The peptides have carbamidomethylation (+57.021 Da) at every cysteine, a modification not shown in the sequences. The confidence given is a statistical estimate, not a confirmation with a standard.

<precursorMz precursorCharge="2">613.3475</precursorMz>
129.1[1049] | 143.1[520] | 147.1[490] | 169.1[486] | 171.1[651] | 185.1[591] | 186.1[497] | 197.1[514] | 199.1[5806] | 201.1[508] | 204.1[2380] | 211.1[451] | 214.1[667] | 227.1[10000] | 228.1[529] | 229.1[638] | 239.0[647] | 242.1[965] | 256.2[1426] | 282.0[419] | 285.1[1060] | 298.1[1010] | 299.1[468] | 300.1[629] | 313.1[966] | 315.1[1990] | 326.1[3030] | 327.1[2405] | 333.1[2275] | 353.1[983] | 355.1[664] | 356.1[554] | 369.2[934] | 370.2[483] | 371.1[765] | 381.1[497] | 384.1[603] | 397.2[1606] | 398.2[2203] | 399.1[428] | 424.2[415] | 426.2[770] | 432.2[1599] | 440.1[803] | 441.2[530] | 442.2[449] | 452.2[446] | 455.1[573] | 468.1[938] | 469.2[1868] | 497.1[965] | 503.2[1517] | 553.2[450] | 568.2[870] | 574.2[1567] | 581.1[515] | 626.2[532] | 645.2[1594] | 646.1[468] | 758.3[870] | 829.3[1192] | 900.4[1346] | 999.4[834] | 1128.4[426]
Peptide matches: {"PEVAALAAAVEGK": "secure"}
Elemental formula: C54H92N14O18 | Theoretical neutral mass: 1224.6714 Da | Mass error: +7.4 ppm | Protein match: Uncharacterized protein ORF123 (ORF123, F1D1E6) | Residues: 100-112 | Neutral mass: 1224.680 Da | Cleavage: one end was not made by the enzyme | Order not fixed by the main ion series: P1-E2
Matched peaks:
129.1[1049] "y1-H2O" | 143.1[520] "unknown" | 147.1[490] "y1" | 169.1[486] "unknown" | 171.1[651] "unknown" | 185.1[591] "unknown" | 186.1[497] "unknown" | 197.1[514] "unknown" | 199.1[5806] "a2" | 201.1[508] "unknown" | 204.1[2380] "y2" | 211.1[451] "unknown" | 214.1[667] "unknown" | 227.1[10000] "b2" | 228.1[529] "unknown" | 229.1[638] "unknown" | 239.0[647] "unknown" | 242.1[965] "unknown" | 256.2[1426] "unknown" | 282.0[419] "unknown" | 285.1[1060] "unknown" | 298.1[1010] "a3" | 299.1[468] "unknown" | 300.1[629] "unknown" | 313.1[966] "unknown" | 315.1[1990] "y3-H2O" | 326.1[3030] "b3" | 327.1[2405] "unknown" | 333.1[2275] "y3" | 353.1[983] "unknown" | 355.1[664] "unknown" | 356.1[554] "unknown" | 369.2[934] "a4" | 370.2[483] "unknown" | 371.1[765] "unknown" | 381.1[497] "unknown" | 384.1[603] "unknown" | 397.2[1606] "b4" | 398.2[2203] "unknown" | 399.1[428] "unknown" | 424.2[415] "unknown" | 426.2[770] "unknown" | 432.2[1599] "y4" | 440.1[803] "a5" | 441.2[530] "unknown" | 442.2[449] "unknown" | 452.2[446] "unknown" | 455.1[573] "unknown" | 468.1[938] "b5" | 469.2[1868] "unknown" | 497.1[965] "unknown" | 503.2[1517] "y5" | 553.2[450] "unknown" | 568.2[870] "unknown" | 574.2[1567] "y6" | 581.1[515] "b6" | 626.2[532] "unknown" | 645.2[1594] "y7" | 646.1[468] "y7+i" | 758.3[870] "y8" | 829.3[1192] "y9" | 900.4[1346] "y10" | 999.4[834] "y11" | 1128.4[426] "unknown"

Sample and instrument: The study covers Vibrio cholerae O1 biovar El Tor str. N16961 and Vibrio phage ICP1_2006_E. Sample details: strain: ICP1_2006_Dha_E deltaCRISPR deltacas2-3; material: purified ICP1 virions; genotype: PLE-negative host; treatment: infection with ICP1_2006_Dha_E deltaCRISPR deltacas2-3 at MOI 2.5. The digestion used trypsin. These are HCD spectra acquired on Orbitrap Fusion Lumos. MS2 resolution: low (0.5 m/z tolerance).